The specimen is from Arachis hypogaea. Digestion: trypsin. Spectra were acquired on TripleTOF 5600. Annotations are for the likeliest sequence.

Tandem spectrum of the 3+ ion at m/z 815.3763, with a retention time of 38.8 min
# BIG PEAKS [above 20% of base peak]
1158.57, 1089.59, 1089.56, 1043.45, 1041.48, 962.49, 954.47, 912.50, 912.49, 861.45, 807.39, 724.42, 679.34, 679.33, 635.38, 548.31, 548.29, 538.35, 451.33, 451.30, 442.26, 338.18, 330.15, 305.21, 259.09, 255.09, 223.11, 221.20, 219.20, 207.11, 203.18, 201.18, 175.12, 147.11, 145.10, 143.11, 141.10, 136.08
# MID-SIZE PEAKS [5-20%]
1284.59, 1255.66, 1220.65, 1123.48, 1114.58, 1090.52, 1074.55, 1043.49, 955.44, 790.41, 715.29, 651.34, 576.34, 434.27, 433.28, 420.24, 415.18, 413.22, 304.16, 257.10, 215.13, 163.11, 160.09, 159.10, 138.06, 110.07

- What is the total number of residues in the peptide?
  17 residues in total.

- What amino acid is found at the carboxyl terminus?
  Arginine, R.

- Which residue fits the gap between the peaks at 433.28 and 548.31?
  Spacing 115.03 -> aspartate (D), residue mass 115.03.

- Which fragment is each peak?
  175.12 = y1 +R | 338.18 = y2 +Y | 635.38 = y5 +LIA | 1158.57 = y9 | 433.28 = b1 +(+304.21)-Q | 548.31 = b2 +D | 679.34 = b3 +M | 807.39 = b4 +Q | 1123.48 = b7 +SDN | 651.34 = a3 | 136.08 = imm(Y)

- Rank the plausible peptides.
  * (+304.21)-QDMQSDNYNMYDLIAYR	high

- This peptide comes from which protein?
  glutamine--tRNA ligase (Ahy_B09g099860, A0A444XUY1), residues 415 to 431 (shared; other genes: 2).

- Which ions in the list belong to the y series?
  y1, y2, y5 and y9.